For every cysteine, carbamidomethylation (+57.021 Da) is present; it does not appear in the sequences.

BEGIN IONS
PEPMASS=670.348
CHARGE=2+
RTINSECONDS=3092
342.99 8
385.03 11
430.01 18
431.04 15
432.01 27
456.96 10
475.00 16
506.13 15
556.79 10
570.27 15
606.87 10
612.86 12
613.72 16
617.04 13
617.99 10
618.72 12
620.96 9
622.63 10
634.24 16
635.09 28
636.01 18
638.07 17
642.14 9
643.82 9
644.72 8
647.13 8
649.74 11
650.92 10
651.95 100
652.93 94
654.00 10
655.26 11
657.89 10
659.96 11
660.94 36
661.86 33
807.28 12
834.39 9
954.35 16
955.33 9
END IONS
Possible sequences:
1. LSGKFETAPFDK | confident, 99%
Molecular formula: C62H94N14O19
Share of listed intensity explained: 18%
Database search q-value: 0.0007
Order taken from the database: G3-K4, E6-A8, P9-K12
Explained peaks: y4 506.13, y7 807.28, y8 954.35, y10^2+ 570.27, y11^2+ 613.72, b8 834.39, prec-H2O^2+ 660.94, y8 M+1 955.33

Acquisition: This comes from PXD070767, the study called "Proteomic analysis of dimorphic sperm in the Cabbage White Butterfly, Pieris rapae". The biological source of the sample is Pieris rapae rapae. Experimental condition: health: wild-caught adult male. Peptides were produced with trypsin as the protease. Run on Orbitrap Fusion Lumos, fragmented with CID. Fragments were measured at unit resolution, so match them within 0.5 m/z.